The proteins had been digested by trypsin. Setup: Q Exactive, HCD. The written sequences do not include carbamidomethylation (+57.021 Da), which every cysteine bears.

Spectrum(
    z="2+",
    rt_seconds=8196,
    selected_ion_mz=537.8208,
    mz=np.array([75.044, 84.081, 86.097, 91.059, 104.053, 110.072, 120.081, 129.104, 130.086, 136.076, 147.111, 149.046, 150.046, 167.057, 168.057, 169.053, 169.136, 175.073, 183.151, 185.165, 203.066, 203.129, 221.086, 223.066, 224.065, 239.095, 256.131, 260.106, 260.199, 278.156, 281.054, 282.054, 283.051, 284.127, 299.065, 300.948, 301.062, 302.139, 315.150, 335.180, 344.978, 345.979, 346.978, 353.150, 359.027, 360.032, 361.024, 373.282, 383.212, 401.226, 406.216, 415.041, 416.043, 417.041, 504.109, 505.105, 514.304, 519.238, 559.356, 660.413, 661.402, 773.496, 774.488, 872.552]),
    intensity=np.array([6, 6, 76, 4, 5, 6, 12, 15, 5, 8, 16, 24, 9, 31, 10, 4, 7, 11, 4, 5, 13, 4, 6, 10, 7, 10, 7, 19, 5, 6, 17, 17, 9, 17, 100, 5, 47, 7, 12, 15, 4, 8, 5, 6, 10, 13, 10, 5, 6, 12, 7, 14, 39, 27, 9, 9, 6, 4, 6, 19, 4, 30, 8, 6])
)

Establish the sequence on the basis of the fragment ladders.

From precursor m/z 537.8208 and charge 2+, the neutral mass comes to 1073.627 Da.

With water plus a proton (19.018) as the starting point, the y ladder from the C-terminus reads:
y1 147.111: +128.093 = K
y2 260.199: +113.088 = L/I
y3 373.282: +113.083 = L/I
y4 559.356: +186.074 = W
y5 660.413: +101.057 = T
y6 773.496: +113.083 = L/I
y7 872.552: +99.056 = V
Beyond the last y ion, up to the whole peptide (MH+): 202.08 = a gap that fits A + M, or T + T (order open)

b ions, from the N-terminus, starting at a proton (1.007):
b2 203.066: +202.059 = a gap that fits A + M, or D + S (order open)
b3 302.139: +99.073 = V

Together the steps give [202.059]VLTWLLK, with each open stretch written as its mass. Leu and Ile weigh the same, so both are written L.

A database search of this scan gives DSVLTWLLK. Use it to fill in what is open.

Gap 202.059 -> DS (202.059)
Total: 1073.612 Da calculated, 1073.627 Da from the precursor.

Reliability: 0.99
Fragment matches: {"imm(K-NH3)": 84.081, "imm(L/I)": 86.097, "y1-H2O": 129.104, "y1-NH3": 130.086, "y1": 147.111, "a2": 175.073, "b2": 203.066, "y2": 260.199, "b3-H2O": 284.127, "b3": 302.139, "y3": 373.282, "LTWL internal": 514.304, "y4": 559.356, "y5": 660.413, "y6": 773.496, "y7": 872.552}